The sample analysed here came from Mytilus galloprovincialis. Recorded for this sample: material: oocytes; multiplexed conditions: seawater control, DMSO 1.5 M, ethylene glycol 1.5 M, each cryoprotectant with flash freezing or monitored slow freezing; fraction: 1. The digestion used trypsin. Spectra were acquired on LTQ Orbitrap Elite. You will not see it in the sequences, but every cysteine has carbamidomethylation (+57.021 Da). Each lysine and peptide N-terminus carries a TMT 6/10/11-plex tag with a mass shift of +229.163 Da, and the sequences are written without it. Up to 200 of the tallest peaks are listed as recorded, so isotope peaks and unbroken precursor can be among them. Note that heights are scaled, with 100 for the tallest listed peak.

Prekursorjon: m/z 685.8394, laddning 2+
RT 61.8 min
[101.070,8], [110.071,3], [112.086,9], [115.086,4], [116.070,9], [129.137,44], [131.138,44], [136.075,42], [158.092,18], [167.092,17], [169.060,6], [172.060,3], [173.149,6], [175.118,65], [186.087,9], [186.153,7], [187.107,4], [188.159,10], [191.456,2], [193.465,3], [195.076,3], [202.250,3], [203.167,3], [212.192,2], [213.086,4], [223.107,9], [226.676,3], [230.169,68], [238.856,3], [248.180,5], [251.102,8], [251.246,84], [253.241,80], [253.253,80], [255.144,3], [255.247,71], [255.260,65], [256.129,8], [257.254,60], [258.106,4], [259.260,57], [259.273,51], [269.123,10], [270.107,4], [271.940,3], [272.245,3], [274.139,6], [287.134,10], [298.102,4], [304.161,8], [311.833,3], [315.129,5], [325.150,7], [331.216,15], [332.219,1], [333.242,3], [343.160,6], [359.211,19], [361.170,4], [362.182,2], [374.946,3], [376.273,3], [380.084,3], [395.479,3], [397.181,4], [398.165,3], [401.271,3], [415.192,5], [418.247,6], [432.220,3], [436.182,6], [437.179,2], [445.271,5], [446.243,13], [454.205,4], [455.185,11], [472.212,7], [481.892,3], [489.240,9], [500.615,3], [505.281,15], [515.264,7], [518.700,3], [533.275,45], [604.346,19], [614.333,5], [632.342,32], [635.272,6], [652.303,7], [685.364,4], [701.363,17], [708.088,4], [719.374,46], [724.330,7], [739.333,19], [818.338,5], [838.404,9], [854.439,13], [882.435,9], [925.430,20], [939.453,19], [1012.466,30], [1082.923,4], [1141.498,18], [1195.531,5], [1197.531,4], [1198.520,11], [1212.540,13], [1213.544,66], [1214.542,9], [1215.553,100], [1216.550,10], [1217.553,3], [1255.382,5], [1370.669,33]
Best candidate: ESSVSYGQER [99%]
Mods: only the fixed ones
Chemical formula: C54[13C]4H92N15[15N]O22
Theoretical neutral mass: 1369.6677 Da
Share of listed intensity explained: 42%
Backbone bonds with an ion: 9 of 9
Cleavage: one end was not made by the enzyme
Order not shown by the fragments: none
Explained peaks: y1 = 175.118; y2 = 304.161; y3 = 432.220; y4 = 489.240; y5 = 652.303; y6 = 739.333; y7 = 838.404; y8 = 925.430; y9 = 1012.466; b1 = 359.211; b2 = 446.243; b3 = 533.275; b4 = 632.342; b5 = 719.374; b6 = 882.435; b7 = 939.453; y1-NH3 = 158.092; y2-NH3 = 287.134; y3-NH3 = 415.192; y4-NH3 = 472.212; y5-NH3 = 635.272; y6-H2O++ = 361.170; b3-H2O = 515.264; b4-H2O = 614.333; b5-H2O = 701.363; a1 = 331.216; a2 = 418.247; a3 = 505.281; a4 = 604.346; a6 = 854.439; parent = 1370.669; SSV-H2O internal = 256.129; SSV internal = 274.139; GQE internal = 315.129; SYGQ internal = 436.182; imm(Q) = 101.070; imm(R-NH3) = 112.086; imm(Y) = 136.075; tag ion = 230.169; tag reporter = 129.137; tag reporter = 131.138; a1 isotope = 332.219